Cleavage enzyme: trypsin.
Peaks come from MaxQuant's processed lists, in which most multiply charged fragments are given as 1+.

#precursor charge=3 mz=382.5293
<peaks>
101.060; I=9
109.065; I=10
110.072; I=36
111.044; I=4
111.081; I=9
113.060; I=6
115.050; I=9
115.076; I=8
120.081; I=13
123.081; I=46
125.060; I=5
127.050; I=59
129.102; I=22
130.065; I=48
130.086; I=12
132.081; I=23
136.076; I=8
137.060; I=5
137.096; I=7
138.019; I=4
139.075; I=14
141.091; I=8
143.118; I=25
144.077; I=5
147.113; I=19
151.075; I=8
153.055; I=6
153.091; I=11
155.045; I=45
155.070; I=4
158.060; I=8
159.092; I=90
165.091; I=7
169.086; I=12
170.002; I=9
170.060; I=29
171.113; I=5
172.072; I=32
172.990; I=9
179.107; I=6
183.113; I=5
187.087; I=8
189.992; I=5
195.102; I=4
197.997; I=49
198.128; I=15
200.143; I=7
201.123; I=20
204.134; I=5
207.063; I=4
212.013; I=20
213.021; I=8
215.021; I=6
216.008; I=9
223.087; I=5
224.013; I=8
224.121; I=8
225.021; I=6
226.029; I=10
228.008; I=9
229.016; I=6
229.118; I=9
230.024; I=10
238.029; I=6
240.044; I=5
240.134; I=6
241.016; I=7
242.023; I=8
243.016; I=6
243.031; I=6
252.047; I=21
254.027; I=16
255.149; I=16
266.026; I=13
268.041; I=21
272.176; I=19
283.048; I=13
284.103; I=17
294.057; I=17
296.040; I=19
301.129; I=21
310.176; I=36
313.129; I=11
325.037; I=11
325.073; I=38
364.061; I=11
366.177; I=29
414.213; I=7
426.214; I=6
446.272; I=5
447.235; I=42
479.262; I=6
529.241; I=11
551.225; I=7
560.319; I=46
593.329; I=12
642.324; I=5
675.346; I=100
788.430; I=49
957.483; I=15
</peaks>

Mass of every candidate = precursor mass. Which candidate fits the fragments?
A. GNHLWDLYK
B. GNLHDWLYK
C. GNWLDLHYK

The answer is C.

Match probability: 0.99
Peaks accounted for: 675.35 (y5), 159.09 (immonium W), 788.43 (y6), 560.32 (y4), 155.05 (b2-NH3), 447.24 (y3), 110.07 (immonium H), 310.18 (y2), 172.07 (b2), 366.18 (int(DLH)), 129.10 (y1-H2O), 147.11 (y1), 957.48 (y7-NH3), 130.09 (y1-NH3), 529.24 (int(NWLD)), 136.08 (immonium Y), 224.12 (y3++), 414.21 (int(NWL)), 479.26 (int(LDLH)), 144.08 (a2)